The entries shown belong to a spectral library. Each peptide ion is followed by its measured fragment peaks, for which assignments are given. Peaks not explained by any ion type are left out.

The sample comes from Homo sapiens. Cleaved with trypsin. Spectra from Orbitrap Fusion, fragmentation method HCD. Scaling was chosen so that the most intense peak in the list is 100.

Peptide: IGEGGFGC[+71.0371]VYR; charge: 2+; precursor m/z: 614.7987
moz=1115.498 | ab=41 | assignment=y10
moz=1058.481 | ab=11 | assignment=y9
moz=929.434 | ab=40 | assignment=y8
moz=872.412 | ab=16 | assignment=y7
moz=815.391 | ab=13 | assignment=y6
moz=668.321 | ab=30 | assignment=y5
moz=611.299 | ab=6 | assignment=y4
moz=437.256 | ab=6 | assignment=y3
moz=357.177 | ab=4 | assignment=b4
moz=338.184 | ab=9 | assignment=y2
moz=300.154 | ab=4 | assignment=b3
moz=244.094 | ab=14 | assignment=GEG internal
moz=187.073 | ab=8 | assignment=GE internal
moz=175.120 | ab=23 | assignment=y1
moz=171.114 | ab=20 | assignment=b2
moz=159.076 | ab=4 | assignment=GE-CO internal
moz=143.118 | ab=7 | assignment=a2
moz=136.076 | ab=16 | assignment=imm(Y)
moz=120.081 | ab=19 | assignment=imm(F)
moz=102.056 | ab=12 | assignment=imm(E)
moz=86.097 | ab=100 | assignment=imm(L/I)
Match confidence: 90%